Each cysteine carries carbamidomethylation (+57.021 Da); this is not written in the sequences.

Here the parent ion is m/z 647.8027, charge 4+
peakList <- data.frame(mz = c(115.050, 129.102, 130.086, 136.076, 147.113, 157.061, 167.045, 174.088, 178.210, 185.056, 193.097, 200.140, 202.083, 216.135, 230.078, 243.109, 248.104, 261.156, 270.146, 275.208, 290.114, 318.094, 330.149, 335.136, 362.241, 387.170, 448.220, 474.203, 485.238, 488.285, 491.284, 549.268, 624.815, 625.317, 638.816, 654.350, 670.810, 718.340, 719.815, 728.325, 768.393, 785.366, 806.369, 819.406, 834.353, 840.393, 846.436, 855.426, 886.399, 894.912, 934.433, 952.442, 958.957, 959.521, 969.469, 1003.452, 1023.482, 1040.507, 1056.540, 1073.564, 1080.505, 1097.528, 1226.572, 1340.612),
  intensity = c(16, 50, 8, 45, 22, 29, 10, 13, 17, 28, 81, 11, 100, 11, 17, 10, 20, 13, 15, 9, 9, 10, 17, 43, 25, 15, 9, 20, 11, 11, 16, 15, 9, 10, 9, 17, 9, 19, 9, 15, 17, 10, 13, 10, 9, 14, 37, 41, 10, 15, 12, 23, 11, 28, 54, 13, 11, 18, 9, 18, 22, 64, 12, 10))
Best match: SNLNN[Deamidated]QKGYLDNEGANSNYESKK
Confidence: 0.55
Could also be: SNLN[Deamidated]NQKGYLDNEGANSNYESKK, 0.35; SNLNNQ[Deamidated]KGYLDNEGANSNYESKK, 0.05
The fragments leave the site open.
Measured neutral mass: 2587.182 Da
Annotated peaks (first sequence):
| m/z | ion |
|---|---|
| 129.102 | y1-H2O+ |
| 130.086 | y1-NH3+ |
| 136.076 | Y immonium |
| 147.113 | y1+ |
| 174.088 | a2+ |
| 185.056 | b2-NH3+ |
| 202.083 | b2+ |
| 216.135 | int. SK |
| 230.078 | int. NN[Deamidated] |
| 243.109 | int. GAN |
| 275.208 | y2+ |
| 362.241 | y3+ |
| 387.170 | int. ANSN |
| 485.238 | y8++ |
| 491.284 | y4+ |
| 549.268 | y10++ |
| 654.350 | y5+ |
| 670.810 | y12++ |
| 719.815 | y13-NH3++ |
| 728.325 | y13++ |
| 768.393 | y6+ |
| 840.393 | b8-NH3+ |
| 855.426 | y7+ |
| 886.399 | y16-NH3++ |
| 894.912 | y16++ |
| 952.442 | y8-NH3+ |
| 958.957 | y17++ |
| 969.469 | y8+ |
| 1003.452 | b9-NH3+ |
| 1023.482 | y9-NH3+ |
| 1040.507 | y9+ |
| 1080.505 | y19++ |
| 1097.528 | y10+ |
| 1226.572 | y11+ |
| 1340.612 | y12+ |

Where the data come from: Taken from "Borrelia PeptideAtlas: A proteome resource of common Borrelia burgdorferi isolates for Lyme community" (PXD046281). Origin (species): Borreliella burgdorferi. Sample conditions: run type: fraction series; strain: B31-5A4; extract: total proteome, high pH reversed-phase fractionation; fraction: fraction 8.